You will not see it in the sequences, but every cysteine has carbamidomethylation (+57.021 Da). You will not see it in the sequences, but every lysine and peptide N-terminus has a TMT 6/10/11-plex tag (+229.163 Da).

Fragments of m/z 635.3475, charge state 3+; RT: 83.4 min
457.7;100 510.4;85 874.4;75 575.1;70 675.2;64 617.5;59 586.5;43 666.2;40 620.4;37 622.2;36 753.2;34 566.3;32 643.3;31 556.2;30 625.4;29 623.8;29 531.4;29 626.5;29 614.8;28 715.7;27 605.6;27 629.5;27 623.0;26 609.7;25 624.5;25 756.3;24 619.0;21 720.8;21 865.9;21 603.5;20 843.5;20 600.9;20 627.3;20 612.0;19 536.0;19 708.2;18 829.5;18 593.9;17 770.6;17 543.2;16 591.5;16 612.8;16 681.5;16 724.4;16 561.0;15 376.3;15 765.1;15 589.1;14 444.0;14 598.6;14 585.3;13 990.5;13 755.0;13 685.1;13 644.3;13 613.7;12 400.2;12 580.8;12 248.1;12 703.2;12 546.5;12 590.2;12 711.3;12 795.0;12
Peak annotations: y3 +PQR (400.2) | y5 +VG (556.2) | y6 +S (643.3) | y8 +SL (843.5) | y9 +F (990.5) | y11^2 +GE (589.1) | b7^2 (531.4) | b8^2 +S (575.1) | b10^2 +LS (675.2) | b11^2 +V (724.4) | b12^2 +G (753.2) | y6-18 (625.4) | b10-18^2 (666.2) | b6^2 or y4 (457.7) | y6 isotope (644.3)
Leading candidate: RGWVGEFSLSVGPQR (99%)
Molecular formula: C83[13C]4H135N24[15N]O23
Precursor mass error: -3.2 ppm
Matched intensity: 31%
Bonds covered: 8 of 14
Protein's organism: Homo sapiens
Observed mass: 1903.021 Da
Residues the ladder does not order: R1-V4, G5-E6, P13-R15

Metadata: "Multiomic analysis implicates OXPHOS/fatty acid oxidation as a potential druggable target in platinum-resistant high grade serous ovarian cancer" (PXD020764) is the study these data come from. The origin of the sample is Homo sapiens. Sample details: material: cells; health: high grade serous ovarian cancer; extract: acetyl-lysine peptide enrichment (acetylome); multiplexed conditions: cell line pairs (platinum-sensitive and resistant), carboplatin 8 h, 24 h or vehicle, plus bridge channel. Proteolysis was carried out with trypsin. MS/MS on Orbitrap Fusion, fragmentation by CID. The fragment scans are low resolution (about ±0.5 m/z).